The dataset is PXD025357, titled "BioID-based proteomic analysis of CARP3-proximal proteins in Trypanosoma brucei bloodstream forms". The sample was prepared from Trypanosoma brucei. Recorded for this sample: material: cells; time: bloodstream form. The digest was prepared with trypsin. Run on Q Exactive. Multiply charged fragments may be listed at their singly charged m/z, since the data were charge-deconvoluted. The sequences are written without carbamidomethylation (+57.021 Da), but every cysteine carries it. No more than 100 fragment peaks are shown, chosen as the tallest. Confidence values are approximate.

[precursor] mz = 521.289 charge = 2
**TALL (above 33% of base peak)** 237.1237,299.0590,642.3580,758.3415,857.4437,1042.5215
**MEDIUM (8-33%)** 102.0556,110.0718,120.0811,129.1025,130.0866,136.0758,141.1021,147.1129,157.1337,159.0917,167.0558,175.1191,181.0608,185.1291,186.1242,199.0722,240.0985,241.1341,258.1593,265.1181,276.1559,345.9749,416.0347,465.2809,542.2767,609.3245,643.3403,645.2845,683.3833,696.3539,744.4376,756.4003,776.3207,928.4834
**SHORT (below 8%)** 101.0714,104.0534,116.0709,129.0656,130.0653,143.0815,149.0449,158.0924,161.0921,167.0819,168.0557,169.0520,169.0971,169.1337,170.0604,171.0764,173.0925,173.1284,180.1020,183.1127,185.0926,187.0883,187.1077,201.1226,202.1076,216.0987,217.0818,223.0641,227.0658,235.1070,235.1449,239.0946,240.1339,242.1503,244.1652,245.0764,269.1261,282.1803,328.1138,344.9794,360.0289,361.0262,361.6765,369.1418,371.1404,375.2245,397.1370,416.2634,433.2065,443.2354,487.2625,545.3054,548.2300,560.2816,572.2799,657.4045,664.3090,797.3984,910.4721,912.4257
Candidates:
#1 IATNPELQR, firm, 99%
Modifications: none
Formula: C44H76N14O15
Calculated mass: 1040.5615 Da
Matched intensity: 21%
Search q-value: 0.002
Protein's organism: Trypanosoma brucei
Measured neutral mass: 1040.563 Da
Order not fixed by the main ion series: L7-Q8
Labelled peaks:
- 101.0714: Q immonium
- 102.0556: E immonium
- 157.1337: a2
- 158.0924: y1-NH3
- 175.1191: y1
- 185.1291: b2
- 416.2634: y3
- 545.3054: y4
- 642.3580: y5
- 756.4003: y6
- 857.4437: y7
- 910.4721: y8-H2O
- 928.4834: y8